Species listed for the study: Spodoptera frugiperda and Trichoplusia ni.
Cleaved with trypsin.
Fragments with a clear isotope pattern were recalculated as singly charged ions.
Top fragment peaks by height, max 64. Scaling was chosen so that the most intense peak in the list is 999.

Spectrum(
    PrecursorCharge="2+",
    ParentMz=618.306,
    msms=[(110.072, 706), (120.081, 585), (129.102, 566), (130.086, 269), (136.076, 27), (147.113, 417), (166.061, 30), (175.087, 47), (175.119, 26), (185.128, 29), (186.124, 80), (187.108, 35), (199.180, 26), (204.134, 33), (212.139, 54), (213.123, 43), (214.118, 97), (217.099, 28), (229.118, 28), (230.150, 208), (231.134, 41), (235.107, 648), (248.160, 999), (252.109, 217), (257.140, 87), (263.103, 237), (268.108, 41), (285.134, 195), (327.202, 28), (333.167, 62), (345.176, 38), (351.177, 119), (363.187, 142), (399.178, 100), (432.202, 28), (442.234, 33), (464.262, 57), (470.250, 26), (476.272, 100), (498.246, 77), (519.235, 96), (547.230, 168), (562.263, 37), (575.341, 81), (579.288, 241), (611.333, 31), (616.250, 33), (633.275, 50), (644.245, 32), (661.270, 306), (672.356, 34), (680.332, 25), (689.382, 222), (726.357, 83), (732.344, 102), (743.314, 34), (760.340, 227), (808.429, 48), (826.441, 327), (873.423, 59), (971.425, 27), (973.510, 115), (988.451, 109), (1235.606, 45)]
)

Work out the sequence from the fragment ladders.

Precursor m/z = 618.306, charge = 2+, neutral mass = 1234.597 Da.

y series, C-terminal end first, starting from the mass of water plus a proton (19.018):
y1 147.113: +128.095 = K
y2 248.160: +101.047 = T
y3 363.187: +115.027 = D
y4 476.272: +113.085 = L/I
y5 575.341: +99.069 = V
y6 689.382: +114.041 = N
y7 826.441: +137.059 = H
y8 973.510: +147.069 = F
Going from the last y ion to the whole peptide (MH+): 262.09 = a gap (could be D + F, or M + M, in either order)

We read the b series from the N-terminus, starting from a proton (1.007):
b2 263.103: +262.096 = a gap (could be D + F, or M + M, in either order)
b4 547.230: +284.127 = a gap (could be F + H, in either order)
b5 661.270: +114.040 = N
b6 760.340: +99.070 = V
b7 873.423: +113.083 = L/I
b8 988.451: +115.028 = D
Mass difference, last b ion to MH+ minus H2O: 229.14 = a gap (could be K + T, in either order)

Sequence with mass gaps: [gap 262.096]FHNVLDTK. Read L as L or I.

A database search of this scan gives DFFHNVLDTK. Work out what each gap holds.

DF accounts for the 262.096 gap (calc. 262.095).
Its calculated mass is 1234.598 Da, and the precursor gives 1234.597.

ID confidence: almost certain
Interpreted peaks:
mz,ion
110.07,H immonium
120.08,F immonium
129.10,y1-H2O
130.09,y1-NH3
147.11,y1
186.12,int NV-CO
214.12,int NV
229.12,int LD
230.15,y2-H2O
231.13,y2-NH3
235.11,a2
248.16,y2
252.11,int HN
257.14,int FH-CO
263.10,b2
285.13,int FH
327.20,int NVL
345.18,y3-H2O
351.18,int HNV
363.19,y3
399.18,int FHN
432.20,int FFH
464.26,int HNVL
476.27,y4
498.25,int FHNV
519.24,a4
547.23,b4
575.34,y5
633.28,a5
644.25,b5-NH3
661.27,b5
672.36,y6-NH3
689.38,y6
732.34,a6
743.31,b6-NH3
760.34,b6
808.43,y7-H2O
826.44,y7
873.42,b7
971.43,b8-NH3
973.51,y8
988.45,b8
1235.61,precursor